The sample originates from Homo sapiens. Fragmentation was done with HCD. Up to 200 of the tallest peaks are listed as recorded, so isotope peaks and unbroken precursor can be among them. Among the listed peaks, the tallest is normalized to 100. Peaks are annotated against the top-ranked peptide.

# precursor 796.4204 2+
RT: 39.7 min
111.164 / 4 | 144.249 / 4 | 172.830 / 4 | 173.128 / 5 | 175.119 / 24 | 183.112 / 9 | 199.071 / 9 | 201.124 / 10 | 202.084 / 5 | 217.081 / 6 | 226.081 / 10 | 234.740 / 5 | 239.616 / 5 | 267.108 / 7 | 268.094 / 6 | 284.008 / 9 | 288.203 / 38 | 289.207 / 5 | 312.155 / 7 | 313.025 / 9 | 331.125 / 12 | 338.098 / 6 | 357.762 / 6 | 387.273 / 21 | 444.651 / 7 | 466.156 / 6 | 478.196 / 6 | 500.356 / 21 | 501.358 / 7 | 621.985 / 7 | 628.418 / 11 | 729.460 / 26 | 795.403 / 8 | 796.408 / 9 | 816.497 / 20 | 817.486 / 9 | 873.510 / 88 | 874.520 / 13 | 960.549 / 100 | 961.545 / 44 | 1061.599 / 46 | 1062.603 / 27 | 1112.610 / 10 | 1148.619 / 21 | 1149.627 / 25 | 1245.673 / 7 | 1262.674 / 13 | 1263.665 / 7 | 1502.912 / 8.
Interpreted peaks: 175.119 [y1+], 288.203 [y2+], 387.273 [y3+], 500.356 [y4+], 628.418 [y5+], 729.460 [y6+], 816.497 [y7+], 873.510 [y8+], 960.549 [y9+], 1061.599 [y10+], 1148.619 [y11+], 1262.674 [y12+], 201.124 [b2+], 183.112 [b2-H2O+], 312.155 [b3-H2O+], 173.128 [a2+], 199.071 [SE-H2O internal], 202.084 [NS internal], 217.081 [SE internal], 331.125 [SEN internal], 289.207 [y2+ M+1], 501.358 [y4+ M+1], 874.520 [y8+ M+1], 961.545 [y9+ M+1], 1062.603 [y10+ M+1], 1149.627 [y11+ M+1]
Putative IDs:
1) LSENSTSGSTQLVLR (0.99)
Elemental formula: C65H114N20O26
Calculated mass: 1590.8213 Da
Mass error: +3.1 ppm
Backbone bonds with an ion: 13 of 14
Species: Homo sapiens
Neutral mass: 1590.826 Da